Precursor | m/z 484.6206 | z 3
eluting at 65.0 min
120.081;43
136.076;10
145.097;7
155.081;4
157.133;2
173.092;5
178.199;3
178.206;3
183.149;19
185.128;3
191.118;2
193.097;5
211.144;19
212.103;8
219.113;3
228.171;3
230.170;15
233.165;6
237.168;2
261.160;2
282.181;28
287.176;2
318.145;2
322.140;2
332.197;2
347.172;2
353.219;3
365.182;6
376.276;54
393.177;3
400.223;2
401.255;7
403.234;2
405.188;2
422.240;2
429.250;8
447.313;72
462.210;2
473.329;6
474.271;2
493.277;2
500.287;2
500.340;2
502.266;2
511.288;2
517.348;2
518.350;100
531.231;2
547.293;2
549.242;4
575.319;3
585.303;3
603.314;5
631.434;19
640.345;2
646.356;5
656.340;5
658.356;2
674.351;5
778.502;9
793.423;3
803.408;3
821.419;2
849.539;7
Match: ATGYPLAFIAAK[TMT6plex]
Confidence: 99%
Mods: a TMT 6/10/11-plex tag on K12
Molecular formula: C67[13C]4H111N14[15N]O17
Theoretical neutral mass: 1450.8387 Da
Mass error: +0.9 ppm
Intensity explained: 88%
Bonds covered: 8 of 11
From protein: Carbamoyl-phosphate synthase [ammonia], mitochondrial (Cps1, Q8C196)
Protein positions: 729-740
Protein's organism: Mus musculus
Neutral mass: 1450.840 Da
Annotation:
m/z 120.081: imm(F)
m/z 136.076: imm(Y)
m/z 145.097: a2
m/z 155.081: b2-H2O
m/z 157.133: int LA-CO
m/z 173.092: b2
m/z 183.149: int PL-CO
m/z 185.128: int LA
m/z 191.118: int AF-CO
m/z 211.144: int PL
m/z 212.103: b3-H2O
m/z 219.113: int AF
m/z 230.170: whole tag
m/z 233.165: int FI-CO
m/z 261.160: int FI
m/z 282.181: int PLA
m/z 318.145: int GYP
m/z 322.140: int TGY
m/z 332.197: int LAF
m/z 365.182: a4
m/z 376.276: y1
m/z 393.177: b4
m/z 403.234: int AFIA
m/z 429.250: int PLAF
m/z 447.313: y2
m/z 500.340: y3-H2O
m/z 518.350: y3
m/z 575.319: a6
m/z 585.303: b6-H2O
m/z 603.314: b6
m/z 631.434: y4
m/z 646.356: a7
m/z 656.340: b7-H2O
m/z 674.351: b7
m/z 778.502: y5
m/z 793.423: a8
m/z 803.408: b8-H2O
m/z 821.419: b8
m/z 849.539: y6

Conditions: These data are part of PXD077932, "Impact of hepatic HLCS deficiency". The sample originates from Mus musculus. Recorded for this sample: run type: fraction series; material: liver; genotype: Hlcs floxed; time: 24 h fasted; tmt mix: eGFP-injected control and iCre-injected Hlcs liver knockout; fraction: 10. Protease: trypsin. Acquisition details: instrument Orbitrap Fusion Lumos, fragmentation HCD.